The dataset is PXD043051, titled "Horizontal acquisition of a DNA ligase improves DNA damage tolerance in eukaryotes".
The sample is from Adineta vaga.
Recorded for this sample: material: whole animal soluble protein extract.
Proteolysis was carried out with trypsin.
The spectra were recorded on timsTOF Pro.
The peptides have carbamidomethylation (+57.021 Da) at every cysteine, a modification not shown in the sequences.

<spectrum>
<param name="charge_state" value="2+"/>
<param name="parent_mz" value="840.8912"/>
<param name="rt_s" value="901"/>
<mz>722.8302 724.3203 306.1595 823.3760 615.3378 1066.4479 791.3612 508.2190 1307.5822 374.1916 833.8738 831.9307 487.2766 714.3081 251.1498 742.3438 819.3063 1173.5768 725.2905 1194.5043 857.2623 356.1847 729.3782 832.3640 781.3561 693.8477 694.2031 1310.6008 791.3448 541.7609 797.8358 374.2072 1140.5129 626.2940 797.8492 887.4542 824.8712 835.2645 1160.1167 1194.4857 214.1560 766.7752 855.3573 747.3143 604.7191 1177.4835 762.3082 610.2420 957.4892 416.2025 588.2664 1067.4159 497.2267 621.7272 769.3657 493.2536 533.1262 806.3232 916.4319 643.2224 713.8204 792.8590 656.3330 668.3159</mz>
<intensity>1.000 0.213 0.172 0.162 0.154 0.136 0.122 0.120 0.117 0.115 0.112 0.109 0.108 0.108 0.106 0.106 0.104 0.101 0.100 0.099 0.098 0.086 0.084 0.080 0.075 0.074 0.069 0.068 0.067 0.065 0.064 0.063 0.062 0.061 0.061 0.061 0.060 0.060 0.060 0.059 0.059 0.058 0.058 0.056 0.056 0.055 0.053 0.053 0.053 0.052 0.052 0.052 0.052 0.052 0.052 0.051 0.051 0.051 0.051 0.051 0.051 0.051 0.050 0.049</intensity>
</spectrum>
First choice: VHHLQNEVTDSDMR
Conf.: 99%
Alternatives: -
Modified residues: none | Elemental formula: C68H109N23O25S | Intensity explained: 48% | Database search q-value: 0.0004 | Measured neutral mass: 1679.768 Da | Order taken from the database: E7-V8, T9-D10, S11-D12, M13-R14
Labelled peaks: 251.1498 [internal-HL], 306.1595 [y_2], 356.1847 [b_3-H2O], 374.1916 [b_3], 487.2766 [b_4], 493.2536 [internal-HLQN], 508.2190 [y_4], 615.3378 [b_5], 713.8204 [y_12-H2O++], 714.3081 [y_12-NH3++], 722.8302 [y_12++], 729.3782 [b_6], 791.3612 [y_13++], 806.3232 [y_7-NH3], 957.4892 [b_8], 1066.4479 [y_9], 1173.5768 [b_10], 1177.4835 [y_10-NH3], 1194.5043 [y_10], 1307.5822 [y_11]